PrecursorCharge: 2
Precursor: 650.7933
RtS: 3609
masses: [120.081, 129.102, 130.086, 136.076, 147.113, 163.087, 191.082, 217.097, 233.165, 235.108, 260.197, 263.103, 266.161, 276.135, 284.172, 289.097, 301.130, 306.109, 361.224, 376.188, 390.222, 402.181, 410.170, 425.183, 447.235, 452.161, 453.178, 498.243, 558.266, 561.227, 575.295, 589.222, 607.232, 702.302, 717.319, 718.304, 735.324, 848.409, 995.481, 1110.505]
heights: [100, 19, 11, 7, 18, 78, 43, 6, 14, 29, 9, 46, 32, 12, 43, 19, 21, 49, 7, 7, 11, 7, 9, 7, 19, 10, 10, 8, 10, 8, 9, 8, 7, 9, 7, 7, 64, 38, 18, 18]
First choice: (carb)-FDFLC(cam)QYHK
How sure: 99%
Modified residues: carbamylation on the N-terminus and carbamidomethylation on C5
Theoretical neutral mass: 1299.5706 Da
Mass error: +1.1 ppm
Bonds covered: 8 of 8
Protein match: Obg-like ATPase 1 (OLA1, Q9NTK5)
Species: Homo sapiens
Stretches of unproven order: none
Annotated peaks: y1+ +K at 147.113, y2+ +H at 284.172, y3+ +Y at 447.235, y4+ +Q at 575.295, y5+ +C(cam) at 735.324, y6+ +L at 848.409, y7+ +F at 995.481, y7++ at 498.243, y8+ +D at 1110.505, b1+ +(carb)-F at 191.082, b2+ +D at 306.109, b3+ +F at 453.178, y1-H2O+ at 129.102, y1-NH3+ at 130.086, y2-H2O+ at 266.161, y4-NH3+ at 558.266, y5-NH3+ at 718.304, a1+ at 163.087, a3+ at 425.183, int(DF-CO) at 235.108, int(DF) at 263.103, int(C(cam)Q) at 289.097, int(YH) at 301.130, int(DFL) at 376.188, int(LC(cam)Q) at 402.181, int(C(cam)QY) at 452.161, int(C(cam)QYH) at 589.222, imm. F at 120.081, imm. Y at 136.076

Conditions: The sample is from Homo sapiens. Recorded for this sample: clinical group: histologically normal; time: adult; material: monocytes; extract: basic reversed-phase peptide fractionation; method: basic reversed-phase fractionation, LTQ Orbitrap Elite; fraction: 18. Enzymatic digestion was performed using trypsin. MS2 fragmentation method: HCD.